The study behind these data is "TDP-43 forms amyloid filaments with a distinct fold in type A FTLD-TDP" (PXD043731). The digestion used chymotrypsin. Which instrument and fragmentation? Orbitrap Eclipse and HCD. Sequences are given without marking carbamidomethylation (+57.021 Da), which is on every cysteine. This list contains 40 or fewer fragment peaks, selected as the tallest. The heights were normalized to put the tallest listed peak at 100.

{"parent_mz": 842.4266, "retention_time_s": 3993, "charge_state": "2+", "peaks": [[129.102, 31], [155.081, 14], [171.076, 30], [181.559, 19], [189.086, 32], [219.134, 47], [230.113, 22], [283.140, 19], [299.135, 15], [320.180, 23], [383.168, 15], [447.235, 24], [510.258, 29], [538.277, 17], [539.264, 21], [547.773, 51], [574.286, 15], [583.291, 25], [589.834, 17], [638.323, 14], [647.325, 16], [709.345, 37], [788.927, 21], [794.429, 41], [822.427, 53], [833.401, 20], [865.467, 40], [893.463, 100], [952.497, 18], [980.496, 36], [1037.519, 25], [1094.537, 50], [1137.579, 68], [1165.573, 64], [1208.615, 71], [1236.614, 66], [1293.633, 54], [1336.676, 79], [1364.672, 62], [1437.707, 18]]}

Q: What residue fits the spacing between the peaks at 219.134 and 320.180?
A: gap=101.046; residue=threonine (T); residue mass=101.048

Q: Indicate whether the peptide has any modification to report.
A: No.

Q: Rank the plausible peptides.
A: RYFAGNLASGGAAGATSL (98%)

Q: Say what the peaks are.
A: 171.076 -> internal-TS-H2O | 189.086 -> internal-TS | 219.134 -> y(2) | 230.113 -> internal-GAT | 320.180 -> y(3) | 510.258 -> b(10)-H2O^2 | 538.277 -> b(4) | 539.264 -> b(11)-NH3^2 | 547.773 -> b(11)^2 | 574.286 -> b(12)-H2O^2 | 583.291 -> b(12)^2 | 709.345 -> b(6) | 794.429 -> a(7) | 822.427 -> b(7) | 865.467 -> a(8) | 893.463 -> b(8) | 952.497 -> a(9) | 980.496 -> b(9) | 1037.519 -> b(10) | 1094.537 -> b(11) | 1137.579 -> a(12) | 1165.573 -> b(12) | 1208.615 -> a(13) | 1236.614 -> b(13) | 1293.633 -> b(14) | 1336.676 -> a(15) | 1364.672 -> b(15)